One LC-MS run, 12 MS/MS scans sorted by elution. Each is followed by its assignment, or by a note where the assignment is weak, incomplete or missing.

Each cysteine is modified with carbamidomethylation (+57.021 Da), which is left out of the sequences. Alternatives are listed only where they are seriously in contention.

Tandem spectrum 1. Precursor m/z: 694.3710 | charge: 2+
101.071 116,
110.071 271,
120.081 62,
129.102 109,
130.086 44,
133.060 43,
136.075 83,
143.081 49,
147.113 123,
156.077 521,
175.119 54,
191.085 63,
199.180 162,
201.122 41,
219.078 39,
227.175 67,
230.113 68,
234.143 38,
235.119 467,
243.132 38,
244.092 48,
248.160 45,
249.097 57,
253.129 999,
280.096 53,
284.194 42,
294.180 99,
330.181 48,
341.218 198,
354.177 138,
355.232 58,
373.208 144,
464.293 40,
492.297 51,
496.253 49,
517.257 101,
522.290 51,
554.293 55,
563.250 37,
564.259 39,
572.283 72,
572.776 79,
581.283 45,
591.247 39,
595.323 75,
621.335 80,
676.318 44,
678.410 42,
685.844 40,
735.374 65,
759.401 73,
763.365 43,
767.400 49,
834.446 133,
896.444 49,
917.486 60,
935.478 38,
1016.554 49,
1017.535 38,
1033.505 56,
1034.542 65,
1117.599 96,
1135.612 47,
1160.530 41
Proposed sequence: LIQHENVTVTPH 99%
Precursor error: +1.4 ppm | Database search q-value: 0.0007
Peak assignments:
y1: 156.077
y2: 253.129
y3: 354.177
y5: 554.293
y7: 767.400
y8: 896.444
y9: 1033.505
y9^2+: 517.257
y10^2+: 581.283
b2: 227.175
b3: 355.232
b4: 492.297
b5: 621.335
b6: 735.374
b7: 834.446
b10: 1135.612
y2-H2O: 235.119
y10-H2O^2+: 572.283
y10-NH3^2+: 572.776
b8-H2O: 917.486
b9-H2O: 1016.554
b9-NH3: 1017.535
b10-H2O: 1117.599
a2: 199.180
VT internal: 201.122
EN internal: 244.092
imm Q: 101.071
imm H: 110.071

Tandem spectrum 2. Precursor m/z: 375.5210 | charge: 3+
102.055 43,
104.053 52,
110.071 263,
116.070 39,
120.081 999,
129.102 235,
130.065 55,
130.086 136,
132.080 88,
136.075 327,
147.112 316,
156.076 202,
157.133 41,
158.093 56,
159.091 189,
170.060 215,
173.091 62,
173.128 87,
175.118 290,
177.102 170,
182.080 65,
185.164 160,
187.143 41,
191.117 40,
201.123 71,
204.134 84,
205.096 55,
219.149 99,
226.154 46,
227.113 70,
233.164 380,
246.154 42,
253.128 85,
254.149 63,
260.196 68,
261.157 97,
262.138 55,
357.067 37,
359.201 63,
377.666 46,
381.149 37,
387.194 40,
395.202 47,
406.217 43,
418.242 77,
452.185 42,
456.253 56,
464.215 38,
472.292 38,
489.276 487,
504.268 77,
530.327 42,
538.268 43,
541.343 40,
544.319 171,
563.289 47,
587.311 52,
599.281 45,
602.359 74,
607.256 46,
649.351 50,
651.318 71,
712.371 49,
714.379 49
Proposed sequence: VGTLFHQDAH 45%
Peak assignments:
y1: 156.076
y2: 227.113
y5: 607.256
y6^2+: 377.666
y4-H2O: 452.185
a2: 129.102
HQD internal: 381.149
imm H: 110.071
imm F: 120.081

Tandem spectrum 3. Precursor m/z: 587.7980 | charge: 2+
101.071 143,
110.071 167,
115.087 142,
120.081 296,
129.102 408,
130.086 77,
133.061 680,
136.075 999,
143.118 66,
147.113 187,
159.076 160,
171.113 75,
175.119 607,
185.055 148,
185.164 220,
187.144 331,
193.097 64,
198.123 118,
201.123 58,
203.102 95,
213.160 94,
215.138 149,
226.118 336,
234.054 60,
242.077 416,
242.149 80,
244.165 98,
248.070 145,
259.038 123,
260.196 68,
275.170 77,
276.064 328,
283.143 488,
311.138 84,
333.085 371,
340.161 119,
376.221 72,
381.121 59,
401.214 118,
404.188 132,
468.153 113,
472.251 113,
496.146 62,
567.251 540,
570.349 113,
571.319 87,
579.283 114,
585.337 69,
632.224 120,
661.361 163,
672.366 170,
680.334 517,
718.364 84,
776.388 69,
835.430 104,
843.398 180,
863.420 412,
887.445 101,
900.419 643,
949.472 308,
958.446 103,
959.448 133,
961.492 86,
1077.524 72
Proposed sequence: PQNYSLAPER 99%
Precursor error: +3.1 ppm | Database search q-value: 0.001
Peak assignments:
y1: 175.119
y3: 401.214
y4: 472.251
y5: 585.337
y6: 672.366
y7: 835.430
y8: 949.472
y9: 1077.524
b2: 226.118
b3: 340.161
a2: 198.123
precursor-NH3^2+: 579.283
imm Q: 101.071
imm Y: 136.075

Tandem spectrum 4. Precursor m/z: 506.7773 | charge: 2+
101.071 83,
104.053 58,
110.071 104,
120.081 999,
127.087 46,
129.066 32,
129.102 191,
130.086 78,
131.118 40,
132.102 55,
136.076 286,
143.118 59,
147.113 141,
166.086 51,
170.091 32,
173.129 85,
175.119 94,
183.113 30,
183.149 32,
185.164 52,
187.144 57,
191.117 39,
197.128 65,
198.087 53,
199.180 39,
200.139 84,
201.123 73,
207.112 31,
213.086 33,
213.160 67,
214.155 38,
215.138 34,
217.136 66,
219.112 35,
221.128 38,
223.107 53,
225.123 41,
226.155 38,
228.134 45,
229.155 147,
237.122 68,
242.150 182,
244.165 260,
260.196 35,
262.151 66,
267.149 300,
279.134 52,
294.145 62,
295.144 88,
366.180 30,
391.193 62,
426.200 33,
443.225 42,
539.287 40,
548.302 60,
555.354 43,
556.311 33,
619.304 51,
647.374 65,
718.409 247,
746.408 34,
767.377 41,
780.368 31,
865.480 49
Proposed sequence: FFAVNSSLK 99%
Precursor error: +1.1 ppm | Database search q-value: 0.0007
Peak assignments:
y1: 147.113
y2: 260.196
y5: 548.302
y6: 647.374
y7: 718.409
y8: 865.480
b2: 295.144
b3: 366.180
y1-H2O: 129.102
y1-NH3: 130.086
a2: 267.149
imm F: 120.081

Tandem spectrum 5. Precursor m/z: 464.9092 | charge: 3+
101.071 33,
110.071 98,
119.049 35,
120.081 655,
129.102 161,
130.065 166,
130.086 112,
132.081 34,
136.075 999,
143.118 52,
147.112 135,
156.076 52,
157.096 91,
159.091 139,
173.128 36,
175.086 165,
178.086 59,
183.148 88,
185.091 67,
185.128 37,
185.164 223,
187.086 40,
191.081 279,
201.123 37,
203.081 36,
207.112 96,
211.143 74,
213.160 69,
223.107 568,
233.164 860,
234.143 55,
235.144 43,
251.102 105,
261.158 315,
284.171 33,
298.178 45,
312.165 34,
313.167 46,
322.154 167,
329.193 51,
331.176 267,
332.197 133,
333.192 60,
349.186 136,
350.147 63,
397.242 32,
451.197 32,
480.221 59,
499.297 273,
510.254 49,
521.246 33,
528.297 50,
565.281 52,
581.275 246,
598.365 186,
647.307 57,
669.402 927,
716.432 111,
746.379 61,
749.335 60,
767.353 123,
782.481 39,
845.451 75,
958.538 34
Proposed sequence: SYSPIVVHFESK 99%
Precursor error: -2.0 ppm | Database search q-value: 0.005
Peak assignments:
y1: 147.112
y2: 234.143
y4: 510.254
y5: 647.307
y6: 746.379
y7: 845.451
y8: 958.538
y9^2+: 528.297
b2: 251.102
y1-H2O: 129.102
y1-NH3: 130.086
a2: 223.107
SPI internal: 298.178
SPIV internal: 397.242
imm H: 110.071
imm F: 120.081
imm Y: 136.075

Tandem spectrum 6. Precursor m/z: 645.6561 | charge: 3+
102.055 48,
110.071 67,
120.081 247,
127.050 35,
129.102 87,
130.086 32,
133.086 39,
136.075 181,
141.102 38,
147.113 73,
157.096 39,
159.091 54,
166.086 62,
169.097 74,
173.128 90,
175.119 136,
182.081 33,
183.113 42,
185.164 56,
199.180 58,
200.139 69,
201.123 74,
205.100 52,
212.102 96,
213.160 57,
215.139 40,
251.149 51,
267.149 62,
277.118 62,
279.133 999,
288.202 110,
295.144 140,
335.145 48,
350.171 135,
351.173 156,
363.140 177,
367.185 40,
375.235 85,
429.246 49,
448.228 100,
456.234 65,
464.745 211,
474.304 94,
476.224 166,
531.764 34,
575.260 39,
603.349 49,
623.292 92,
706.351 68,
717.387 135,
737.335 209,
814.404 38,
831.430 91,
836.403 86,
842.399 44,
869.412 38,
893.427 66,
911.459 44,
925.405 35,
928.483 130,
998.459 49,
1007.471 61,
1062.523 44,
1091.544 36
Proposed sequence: AN[-17.0265]GHIFNVGNPNNEVTVR 70%
Peak assignments:
y1: 175.119
y3: 375.235
y4: 474.304
y5: 603.349
y6: 717.387
y7: 831.430
y8: 928.483
y8^2+: 464.745
b4: 363.140
b5: 476.224
b6: 623.292
b7: 737.335
b8: 836.403
b9: 893.427
b10: 1007.471
y7-NH3: 814.404
y8-NH3: 911.459
y8-NH3^2+: 456.234
a4: 335.145
a5: 448.228
imm E: 102.055
imm H: 110.071
imm F: 120.081

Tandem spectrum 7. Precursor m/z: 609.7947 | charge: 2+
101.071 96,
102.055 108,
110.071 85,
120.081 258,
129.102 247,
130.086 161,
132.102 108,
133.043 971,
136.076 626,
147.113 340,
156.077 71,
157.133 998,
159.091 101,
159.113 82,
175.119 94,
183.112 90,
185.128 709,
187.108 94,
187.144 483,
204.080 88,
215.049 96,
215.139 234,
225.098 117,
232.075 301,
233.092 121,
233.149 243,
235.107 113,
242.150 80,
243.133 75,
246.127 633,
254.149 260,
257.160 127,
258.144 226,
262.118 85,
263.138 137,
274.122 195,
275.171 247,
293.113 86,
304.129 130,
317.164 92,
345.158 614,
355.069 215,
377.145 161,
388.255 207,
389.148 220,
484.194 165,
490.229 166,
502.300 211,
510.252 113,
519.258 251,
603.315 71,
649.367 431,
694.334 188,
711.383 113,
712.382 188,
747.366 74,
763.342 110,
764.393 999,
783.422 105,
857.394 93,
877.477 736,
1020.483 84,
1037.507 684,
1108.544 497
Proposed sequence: SHGMAPLYETL 85%
Precursor error: -0.2 ppm | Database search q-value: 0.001
Peak assignments:
y1: 132.102
y2: 233.149
b2: 225.098
b5: 484.194
b7: 694.334
b8: 857.394
y2-H2O: 215.139
imm E: 102.055
imm H: 110.071
imm Y: 136.076

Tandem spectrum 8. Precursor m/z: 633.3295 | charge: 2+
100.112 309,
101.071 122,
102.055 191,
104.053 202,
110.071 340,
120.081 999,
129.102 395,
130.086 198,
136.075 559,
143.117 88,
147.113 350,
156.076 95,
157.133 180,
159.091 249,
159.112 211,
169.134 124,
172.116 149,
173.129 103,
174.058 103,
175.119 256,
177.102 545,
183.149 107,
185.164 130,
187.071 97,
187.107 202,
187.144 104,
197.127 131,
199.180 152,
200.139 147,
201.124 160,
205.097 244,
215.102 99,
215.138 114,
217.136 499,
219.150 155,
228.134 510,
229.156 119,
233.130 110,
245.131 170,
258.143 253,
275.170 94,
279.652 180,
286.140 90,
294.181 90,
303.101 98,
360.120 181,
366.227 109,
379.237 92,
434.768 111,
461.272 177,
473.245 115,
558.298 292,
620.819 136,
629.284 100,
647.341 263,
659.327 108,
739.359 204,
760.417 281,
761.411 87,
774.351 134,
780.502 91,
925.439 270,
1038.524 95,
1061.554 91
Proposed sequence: GGILWNSDYLK 80% / GFSDVIWSVQK 15%
Peak assignments, taking the likeliest candidate:
y1: 147.113
y6: 739.359
y7: 925.439
y8: 1038.524
b3: 228.134
y1-H2O: 129.102
y1-NH3: 130.086
a3: 200.139
imm Y: 136.075
imm W: 159.091

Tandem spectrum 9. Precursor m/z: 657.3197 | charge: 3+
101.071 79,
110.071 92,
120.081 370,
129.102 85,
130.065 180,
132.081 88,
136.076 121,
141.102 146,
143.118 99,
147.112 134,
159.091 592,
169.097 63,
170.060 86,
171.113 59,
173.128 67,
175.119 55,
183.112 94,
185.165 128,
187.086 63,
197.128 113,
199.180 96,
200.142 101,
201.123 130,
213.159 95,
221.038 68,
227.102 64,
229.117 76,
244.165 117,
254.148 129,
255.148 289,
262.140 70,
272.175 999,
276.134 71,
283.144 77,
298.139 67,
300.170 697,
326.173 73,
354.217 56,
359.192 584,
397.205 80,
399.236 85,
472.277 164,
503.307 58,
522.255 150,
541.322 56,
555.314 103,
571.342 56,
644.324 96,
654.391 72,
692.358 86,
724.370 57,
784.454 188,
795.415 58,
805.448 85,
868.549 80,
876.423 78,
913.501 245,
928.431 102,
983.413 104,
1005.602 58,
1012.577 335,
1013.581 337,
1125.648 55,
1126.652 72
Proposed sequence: LVSVPEM[+15.9949]GYDAFSADVPR at M+1 25%
Peak assignments:
y1: 175.119
y2: 272.175
y6: 644.324
y17^2+: 928.431
b2: 213.159
y2-NH3: 255.148
y3-NH3: 354.217
a2: 185.165
VPE internal: 326.173
imm F: 120.081
imm Y: 136.076

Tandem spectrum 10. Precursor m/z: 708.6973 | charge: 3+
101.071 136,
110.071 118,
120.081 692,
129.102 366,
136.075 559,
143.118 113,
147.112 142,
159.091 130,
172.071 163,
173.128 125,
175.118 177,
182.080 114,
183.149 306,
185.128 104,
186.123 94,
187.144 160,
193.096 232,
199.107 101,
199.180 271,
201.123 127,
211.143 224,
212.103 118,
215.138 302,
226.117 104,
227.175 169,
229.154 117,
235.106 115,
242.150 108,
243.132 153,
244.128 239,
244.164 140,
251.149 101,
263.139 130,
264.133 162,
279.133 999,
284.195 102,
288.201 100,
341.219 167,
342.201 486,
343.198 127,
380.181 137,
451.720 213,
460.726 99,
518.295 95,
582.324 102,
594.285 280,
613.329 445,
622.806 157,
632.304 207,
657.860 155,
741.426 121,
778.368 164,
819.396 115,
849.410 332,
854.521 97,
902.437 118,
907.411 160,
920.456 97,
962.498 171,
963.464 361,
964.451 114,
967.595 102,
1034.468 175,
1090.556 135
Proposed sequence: HLVEDPQTLQIAMETEIR at M+1 99%
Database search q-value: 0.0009
Peak assignments:
y1: 175.118
y2: 288.201
y4: 518.295
y6: 778.368
y7: 849.410
y8: 962.498
y9: 1090.556
b2: 251.149
b5: 594.285
b7: 819.396
b8: 920.456
b8^2+: 460.726
b8-H2O: 902.437
b8-H2O^2+: 451.720
imm Q: 101.071
imm H: 110.071

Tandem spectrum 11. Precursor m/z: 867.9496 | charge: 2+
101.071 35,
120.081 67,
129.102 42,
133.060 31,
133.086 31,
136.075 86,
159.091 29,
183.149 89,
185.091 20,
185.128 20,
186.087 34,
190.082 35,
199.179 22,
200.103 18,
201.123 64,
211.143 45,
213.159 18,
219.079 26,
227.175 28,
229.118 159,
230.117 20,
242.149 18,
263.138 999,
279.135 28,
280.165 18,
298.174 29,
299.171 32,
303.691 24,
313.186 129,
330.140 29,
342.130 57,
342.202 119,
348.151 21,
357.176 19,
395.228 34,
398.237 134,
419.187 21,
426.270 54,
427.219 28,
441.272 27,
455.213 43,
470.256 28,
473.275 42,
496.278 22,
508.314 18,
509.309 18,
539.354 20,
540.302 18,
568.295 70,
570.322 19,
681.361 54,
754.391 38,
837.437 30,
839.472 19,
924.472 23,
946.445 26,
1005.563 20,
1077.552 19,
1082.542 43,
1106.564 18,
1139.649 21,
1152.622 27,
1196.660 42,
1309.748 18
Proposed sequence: VELVEGSSYLGQPLPF 85%
Precursor error: -1.7 ppm | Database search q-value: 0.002
Peak assignments:
y2: 263.138
y4: 473.275
b2: 229.118
b3: 342.202
b4: 441.272
b10: 1077.552
b9-H2O: 946.445
a2: 201.123
PL-CO internal: 183.149
GQ internal: 186.087
PL internal: 211.143
LV internal: 213.159
LGQ internal: 299.171
imm Q: 101.071
imm F: 120.081
imm Y: 136.075

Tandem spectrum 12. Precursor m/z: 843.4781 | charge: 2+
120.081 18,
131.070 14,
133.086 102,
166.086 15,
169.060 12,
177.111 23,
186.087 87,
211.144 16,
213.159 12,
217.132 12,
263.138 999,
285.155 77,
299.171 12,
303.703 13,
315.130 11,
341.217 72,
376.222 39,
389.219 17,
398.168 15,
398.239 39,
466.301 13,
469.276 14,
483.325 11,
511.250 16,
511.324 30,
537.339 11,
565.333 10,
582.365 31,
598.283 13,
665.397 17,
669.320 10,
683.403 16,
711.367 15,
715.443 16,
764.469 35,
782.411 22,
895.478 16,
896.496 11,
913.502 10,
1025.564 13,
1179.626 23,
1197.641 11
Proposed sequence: GQVLLATVNEATIIPF 99%
Precursor error: +1.0 ppm | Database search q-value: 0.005
Peak assignments:
y1: 166.086
y2: 263.138
y3: 376.222
b2: 186.087
b3: 285.155
b4: 398.239
b5: 511.324
b6: 582.365
b7: 683.403
b10: 1025.564
b12: 1197.641
b2-NH3: 169.060
b6-NH3: 565.333
b7-H2O: 665.397
b8-H2O: 764.469
b12-H2O: 1179.626
a5: 483.325
IP internal: 211.144
VL internal: 213.159
NEA internal: 315.130
QVL internal: 341.217
imm F: 120.081

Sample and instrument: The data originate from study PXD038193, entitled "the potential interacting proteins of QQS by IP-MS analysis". Sample organism: Arabidopsis thaliana. Recorded for this sample: material: anthers; time: flower stage 12-15; genotype: QQS overexpression (35S:QQS-Flag); extract: anti-FLAG immunoprecipitation. The enzyme used for digestion was trypsin. The fragmentation method was HCD, and the measurements were made on LTQ.